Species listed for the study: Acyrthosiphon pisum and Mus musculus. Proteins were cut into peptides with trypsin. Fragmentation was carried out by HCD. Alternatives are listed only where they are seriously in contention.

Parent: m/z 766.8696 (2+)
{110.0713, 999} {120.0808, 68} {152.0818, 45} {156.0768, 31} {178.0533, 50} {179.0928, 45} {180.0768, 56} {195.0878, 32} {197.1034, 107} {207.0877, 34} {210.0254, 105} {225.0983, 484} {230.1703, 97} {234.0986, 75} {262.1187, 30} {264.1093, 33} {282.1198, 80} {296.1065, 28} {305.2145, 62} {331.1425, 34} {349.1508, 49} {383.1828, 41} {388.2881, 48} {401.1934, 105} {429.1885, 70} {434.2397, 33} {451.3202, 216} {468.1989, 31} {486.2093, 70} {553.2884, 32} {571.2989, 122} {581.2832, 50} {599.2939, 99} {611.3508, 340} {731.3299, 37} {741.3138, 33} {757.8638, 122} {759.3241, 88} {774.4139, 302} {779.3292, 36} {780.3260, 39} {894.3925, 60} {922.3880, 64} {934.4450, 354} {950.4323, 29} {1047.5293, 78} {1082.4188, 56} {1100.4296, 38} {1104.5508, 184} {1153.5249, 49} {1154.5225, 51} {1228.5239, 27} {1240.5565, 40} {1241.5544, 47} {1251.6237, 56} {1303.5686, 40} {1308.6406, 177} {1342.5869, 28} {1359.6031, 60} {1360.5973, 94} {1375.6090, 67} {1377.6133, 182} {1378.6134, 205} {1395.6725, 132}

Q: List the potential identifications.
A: HSGFGLC[+57.0215]YC[+57.0215]K[+304.2071]
Assignment confidence: confident, 99%
Lower-ranked matches: -

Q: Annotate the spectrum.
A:
| m/z | ion |
|---|---|
| 451.3202 | y1 |
| 611.3508 | y2 |
| 774.4139 | y3 |
| 934.4450 | y4 |
| 1047.5293 | y5 |
| 1104.5508 | y6 |
| 1251.6237 | y7 |
| 1308.6406 | y8 |
| 1395.6725 | y9 |
| 225.0983 | b2 |
| 282.1198 | b3 |
| 429.1885 | b4 |
| 486.2093 | b5 |
| 599.2939 | b6 |
| 759.3241 | b7 |
| 922.3880 | b8 |
| 1082.4188 | b9 |
| 207.0877 | b2-H2O |
| 264.1093 | b3-H2O |
| 468.1989 | b5-H2O |
| 581.2832 | b6-H2O |
| 741.3138 | b7-H2O |
| 197.1034 | a2 |
| 401.1934 | a4 |
| 571.2989 | a6 |
| 731.3299 | a7 |
| 894.3925 | a8 |
| 757.8638 | prec-H2O²⁺ |
| 262.1187 | int. GFG |
| 331.1425 | int. GLC[+57.0215] |
| 349.1508 | int. SGFG |
| 110.0713 | imm(H) |
| 120.0808 | imm(F) |
| 305.2145 | whole tag |

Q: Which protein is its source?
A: Flavin-containing monooxygenase 1 (Fmo1, P50285, Mus musculus), residues 417 to 426.

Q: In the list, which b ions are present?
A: b2, b3, b4, b5, b6, b7, b8 and b9.

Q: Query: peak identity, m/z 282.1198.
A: m/z 282.1198 corresponds to b3, i.e. the first 3 residues (HSG), charge 1+.